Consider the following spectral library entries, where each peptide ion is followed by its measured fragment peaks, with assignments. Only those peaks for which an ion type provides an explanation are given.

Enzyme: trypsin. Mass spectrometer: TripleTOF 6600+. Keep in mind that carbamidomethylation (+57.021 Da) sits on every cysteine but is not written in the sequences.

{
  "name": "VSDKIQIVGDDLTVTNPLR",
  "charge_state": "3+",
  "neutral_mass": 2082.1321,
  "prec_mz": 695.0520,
  "m_z": [175.119,187.106,201.125,229.116,288.083,302.168,385.258,499.297,543.310,600.349,671.371,699.415,784.456,800.466,883.525,913.536,940.538,1028.574,1055.562,1126.586,1143.599,1170.599,1182.613,1183.601,1200.625,1283.684,1299.697,1384.732],
  "RelativeIntensity": [7.6,5.7,5.7,3.8,7.6,3.8,30.6,41.0,12.3,100.0,21.5,60.1,52.1,88.5,26.5,13.3,6.6,14.2,6.6,4.7,6.6,42.4,6.6,6.9,45.6,8.5,6.6,9.8],
  "assignment": ["y1+","b2+","TV internal","DL internal","GDD internal","TVT internal","y3+","y4+","b5+","y5+","b6+","y6+","b7+","y7+","b8+","y8+","b9+","y9+","b10+","y10-NH3+","y10+","b11+","y11-H2O+","y11-NH3+","y11+","b12+","y12+","b13+"]
}
ID confidence: 99%

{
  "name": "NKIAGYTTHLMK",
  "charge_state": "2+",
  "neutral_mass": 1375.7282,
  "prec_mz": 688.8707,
  "m_z": [243.145,278.154,356.230,427.275,528.303,550.295,679.879,680.361,730.386,950.482,986.507,1003.498,1021.516,1134.593,1230.625,1376.730],
  "RelativeIntensity": [26.2,5.2,21.0,10.5,5.2,5.2,10.5,15.7,10.7,26.2,7.9,5.2,63.0,29.7,5.2,100.0],
  "assignment": ["b2+","y2+","b3+","b4+","y4+","b10++","prec-H2O++","prec-NH3++","y6+","y8+","b9+","y9-H2O+","y9+","y10+","b11+","prec+"]
}
ID confidence: 99%

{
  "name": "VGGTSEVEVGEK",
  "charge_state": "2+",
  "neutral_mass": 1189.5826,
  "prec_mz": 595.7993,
  "m_z": [129.103,147.115,157.098,214.118,216.098,297.159,315.169,333.177,432.245,508.749,513.233,517.745,561.284,630.309,660.361,789.394,840.394,858.416,876.431,977.479,1034.503,1044.498,1073.506,1091.527],
  "RelativeIntensity": [8.4,11.3,15.1,12.7,4.2,11.3,14.1,30.9,21.1,5.6,8.5,7.1,22.5,5.8,27.3,25.8,4.2,13.1,67.5,15.6,35.6,8.4,29.6,100.0],
  "assignment": ["a2+","y1+","b2+","b3+","GGT internal","b4-H2O+","b4+","y3+","y4+","y10-H2O++","b6-H2O+","y10++","y5+","b7+","y6+","y7+","b9-H2O+","b9+","y8+","y9+","y10+","b11+","y11-H2O+","y11+"]
}
ID confidence: 99%

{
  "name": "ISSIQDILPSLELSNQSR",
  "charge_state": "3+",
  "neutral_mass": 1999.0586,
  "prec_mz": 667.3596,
  "m_z": [167.081,173.128,185.092,201.125,357.174,383.226,427.220,504.246,557.282,574.258,591.287,622.329,626.318,644.323,704.374,739.407,757.411,815.388,816.399,833.403,842.496,852.475,870.488,946.497,1033.525,1036.555,1054.575,1112.577,1130.577,1243.659,1296.698],
  "RelativeIntensity": [5.7,11.3,9.4,17.0,15.1,9.4,24.5,18.9,24.9,7.7,100.0,9.4,9.8,27.7,60.2,32.0,61.1,7.6,11.3,45.2,7.6,13.2,18.9,25.1,22.6,20.7,9.5,18.9,37.6,7.6,7.6],
  "assignment": ["PS-H2O internal","a2+","PS internal","b2+","IQD internal","b4-H2O+","PSLE internal","y4+","y10-NH3++","y5-NH3+","y5+","y11++","b6-H2O+","b6+","y6+","b7-H2O+","b7+","y7-H2O+","y7-NH3+","y7+","a8+","b8-H2O+","b8+","y8+","y9+","b10-H2O+","b10+","y10-H2O+","y10+","y11+","b12+"]
}
ID confidence: 99%